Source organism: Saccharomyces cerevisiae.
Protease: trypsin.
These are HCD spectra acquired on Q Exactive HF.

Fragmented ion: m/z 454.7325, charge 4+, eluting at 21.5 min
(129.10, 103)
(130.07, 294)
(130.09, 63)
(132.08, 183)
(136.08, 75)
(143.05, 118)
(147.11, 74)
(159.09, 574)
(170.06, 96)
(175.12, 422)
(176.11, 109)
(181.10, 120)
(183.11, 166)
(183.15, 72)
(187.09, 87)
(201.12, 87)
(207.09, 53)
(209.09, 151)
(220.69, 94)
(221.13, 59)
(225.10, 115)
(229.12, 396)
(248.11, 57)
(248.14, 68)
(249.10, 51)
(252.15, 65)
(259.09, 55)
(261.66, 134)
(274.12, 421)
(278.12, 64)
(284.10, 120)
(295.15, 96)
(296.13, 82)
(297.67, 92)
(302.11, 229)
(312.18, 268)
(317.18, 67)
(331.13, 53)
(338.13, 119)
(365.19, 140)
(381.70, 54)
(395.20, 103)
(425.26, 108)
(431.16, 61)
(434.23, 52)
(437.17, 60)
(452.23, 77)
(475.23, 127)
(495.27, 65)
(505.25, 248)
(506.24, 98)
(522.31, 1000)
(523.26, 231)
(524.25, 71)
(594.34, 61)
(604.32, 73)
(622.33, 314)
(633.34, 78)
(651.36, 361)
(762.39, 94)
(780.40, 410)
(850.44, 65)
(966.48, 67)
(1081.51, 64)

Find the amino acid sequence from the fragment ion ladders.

The precursor, m/z 454.7325 with charge state 4+, has neutral mass 1814.901 Da.

y series, read from the C-terminus, beginning at water plus a proton (19.018):
y1 175.12: +156.10 = R
y2 312.18: +137.06 = H
y3 425.26: +113.08 = L/I
y4 522.31: +97.05 = P
y5 651.36: +129.05 = E
y6 780.40: +129.04 = E
y7 966.48: +186.08 = W
y8 1081.51: +115.03 = D
Beyond the last y ion, up to the whole peptide (MH+): 734.40 = a gap of unknown composition

b series, reading in from the N-terminus, initial value a proton (1.007):
b? 365.19: +364.18 = a gap of unknown composition
b? 523.26: +158.07 = a gap that may be A + S, or G + T (this step gives no order)
b? 622.33: +99.07 = V
b? 850.44: +228.11 = a gap that may be D + L/I, or E + V, or M + P (this step gives no order)

Given the precursor mass, the b ion at 622.33 and the y ion at 1081.51 break bonds that are 113.08 apart: L/I

From these steps alone: {364.18}{158.07}VLDWEEPLHR. Read L as L or I.

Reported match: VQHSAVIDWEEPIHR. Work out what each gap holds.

364.18: VQH, 364.186 by calculation
158.07: SA, 158.069 by calculation
Total: 1814.906 Da calculated, 1814.901 Da from the precursor.

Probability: 99%
Peaks accounted for:
159.09: imm. W
175.12: y1
201.12: ID-CO internal
207.09: HS-H2O internal
225.10: HS internal
229.12: ID internal
259.09: EE internal
261.66: y4++
274.12: DW-CO internal
278.12: HSA-H2O internal
295.15: y2-NH3
296.13: HSA internal
302.11: DW internal
312.18: y2
317.18: y5-H2O++
365.19: b3
381.70: y6-H2O++
395.20: HSAV internal
425.26: y3
431.16: DWE internal
475.23: y7-NH3++
495.27: a5
505.25: b5-H2O
522.31: y4
523.26: b5
594.34: a6
604.32: b6-H2O
622.33: b6
633.34: y5-H2O
651.36: y5
762.39: y6-H2O
780.40: y6
850.44: b8
966.48: y7
1081.51: y8